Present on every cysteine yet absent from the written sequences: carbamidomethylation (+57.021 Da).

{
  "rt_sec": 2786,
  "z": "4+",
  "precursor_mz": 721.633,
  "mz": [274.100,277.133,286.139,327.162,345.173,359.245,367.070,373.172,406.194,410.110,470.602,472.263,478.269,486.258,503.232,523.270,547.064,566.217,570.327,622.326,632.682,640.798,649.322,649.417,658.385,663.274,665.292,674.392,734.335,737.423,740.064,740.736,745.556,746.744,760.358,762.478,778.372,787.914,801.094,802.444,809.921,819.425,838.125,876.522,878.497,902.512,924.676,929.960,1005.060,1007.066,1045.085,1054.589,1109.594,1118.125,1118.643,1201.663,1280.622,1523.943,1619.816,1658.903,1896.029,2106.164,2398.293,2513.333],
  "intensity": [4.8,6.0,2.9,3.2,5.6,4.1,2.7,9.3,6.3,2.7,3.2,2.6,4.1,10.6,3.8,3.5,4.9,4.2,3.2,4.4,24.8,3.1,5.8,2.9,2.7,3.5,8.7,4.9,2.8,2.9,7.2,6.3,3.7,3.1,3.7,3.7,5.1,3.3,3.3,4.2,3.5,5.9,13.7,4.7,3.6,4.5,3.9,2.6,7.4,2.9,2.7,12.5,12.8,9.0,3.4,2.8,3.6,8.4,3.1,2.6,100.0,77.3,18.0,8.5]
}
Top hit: SGEVIYEPIPESHDVLNKDIAFAVIK, probable
Calculated mass: 2882.5066 Da | Bonds covered: 7 of 25 | Precursor neutral mass: 2882.503 Da
Annotated peaks: 286.14 (internal-GEV), 373.17 (b4), 486.26 (b5), 632.68 (y17^3+), 649.32 (b6), 665.29 (internal-PESHDV), 760.36 (b7-H2O), 778.37 (b7), 876.52 (y8), 1005.06 (y18^2+), 1109.59 (y20-NH3^2+), 1896.03 (y17), 2106.16 (y19), 2398.29 (y21)

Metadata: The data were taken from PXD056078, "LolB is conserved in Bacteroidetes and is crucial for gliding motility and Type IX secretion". The sample is from Flavobacterium johnsoniae. Cleaved with trypsin. Instrument for these spectra: timsTOF Pro.